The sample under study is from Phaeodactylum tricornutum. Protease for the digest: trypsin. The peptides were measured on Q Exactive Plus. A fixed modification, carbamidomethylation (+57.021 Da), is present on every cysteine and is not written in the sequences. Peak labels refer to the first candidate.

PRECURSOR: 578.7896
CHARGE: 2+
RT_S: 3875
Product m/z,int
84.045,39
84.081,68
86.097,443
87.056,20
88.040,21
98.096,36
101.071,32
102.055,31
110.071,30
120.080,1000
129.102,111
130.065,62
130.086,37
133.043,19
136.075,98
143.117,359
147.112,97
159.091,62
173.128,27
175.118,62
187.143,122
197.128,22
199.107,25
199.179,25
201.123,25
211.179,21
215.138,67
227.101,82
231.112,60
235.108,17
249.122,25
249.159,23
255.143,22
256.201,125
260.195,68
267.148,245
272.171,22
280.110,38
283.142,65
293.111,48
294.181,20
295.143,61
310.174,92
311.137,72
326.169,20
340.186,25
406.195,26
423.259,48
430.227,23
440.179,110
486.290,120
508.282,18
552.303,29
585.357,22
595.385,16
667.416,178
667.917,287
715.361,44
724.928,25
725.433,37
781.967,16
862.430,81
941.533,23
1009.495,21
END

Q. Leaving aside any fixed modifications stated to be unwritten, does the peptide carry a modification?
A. Nope.

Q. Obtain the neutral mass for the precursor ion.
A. The m/z less the proton mass (1.00728), all multiplied by 2, is 1155.565 Da.

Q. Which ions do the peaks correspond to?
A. 147.11 is y1 | 310.17 is y2 | 423.26 is y3 | 552.30 is y4 | 715.36 is y5 | 862.43 is y6 | 1009.50 is y7 | 295.14 is b2 | 129.10 is y1-H2O | 130.09 is y1-NH3 | 267.15 is a2 | 283.14 is int(FY-CO) | 293.11 is int(YE) | 311.14 is int(FY) | 406.20 is int(YEI) | 440.18 is int(FYE) | 84.05 is imm. E-H2O | 84.08 is imm. K-NH3 | 86.10 is imm. L/I | 102.06 is imm. E | 120.08 is imm. F | 136.08 is imm. Y

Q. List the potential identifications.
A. FFFYEIYK, firm, 99%

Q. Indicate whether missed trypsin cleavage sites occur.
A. Missed sites: 0.